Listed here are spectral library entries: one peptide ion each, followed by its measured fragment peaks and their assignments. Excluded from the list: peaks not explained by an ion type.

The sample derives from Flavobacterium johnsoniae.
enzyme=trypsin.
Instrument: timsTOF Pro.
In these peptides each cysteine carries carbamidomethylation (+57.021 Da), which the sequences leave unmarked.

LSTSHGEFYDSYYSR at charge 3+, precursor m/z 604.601
1) (262.148,3) = y2
2) (279.098,6) = int(YD)
3) (386.664,3) = y6-H2O++
4) (395.669,5) = y6++
5) (425.213,49) = y3
6) (477.199,8) = y7++
7) (588.280,33) = y4
8) (675.306,77) = y5
9) (712.296,4) = y11++
10) (712.320,28) = b7
11) (772.329,9) = y6-H2O
12) (790.337,100) = y6
13) (831.400,21) = a8
14) (841.368,20) = b8-H2O
15) (859.396,54) = b8
16) (953.401,29) = y7
17) (1137.485,26) = b10
18) (1206.488,5) = b11-H2O
19) (1286.529,4) = y10
20) (1593.655,7) = y13-H2O
21) (1680.701,21) = y14-H2O
22) (1698.704,51) = y14
Probability: 0.99

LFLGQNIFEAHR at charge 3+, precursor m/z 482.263
1) (383.217,53) = y3
2) (495.225,9) = y4-NH3
3) (498.749,7) = y8-H2O++
4) (512.256,59) = y4
5) (527.758,4) = y9-NH3++
6) (536.271,6) = y9++
7) (641.309,5) = y5-H2O
8) (642.296,5) = y5-NH3
9) (659.326,100) = y5
10) (666.353,14) = y11++
11) (772.411,30) = y6
12) (786.456,6) = b7
13) (886.454,28) = y7
14) (1014.522,7) = y8
15) (1054.504,4) = y9-NH3
16) (1071.524,14) = y9
Probability: 0.99

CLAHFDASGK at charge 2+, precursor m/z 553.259
1) (246.126,6) = a2
2) (274.123,8) = b2
3) (345.158,6) = b3
4) (363.657,5) = b6-H2O++
5) (381.188,5) = y7++
6) (400.160,11) = int(HFD)
7) (416.701,5) = y8++
8) (544.742,4) = precursor-NH3++
9) (624.304,10) = y6
10) (629.286,6) = b5
11) (744.313,6) = b6
12) (761.364,18) = y7
13) (815.346,4) = b7
14) (832.393,20) = y8
15) (884.368,11) = b8-H2O
16) (902.381,11) = b8
17) (1105.506,100) = precursor
Probability: 0.99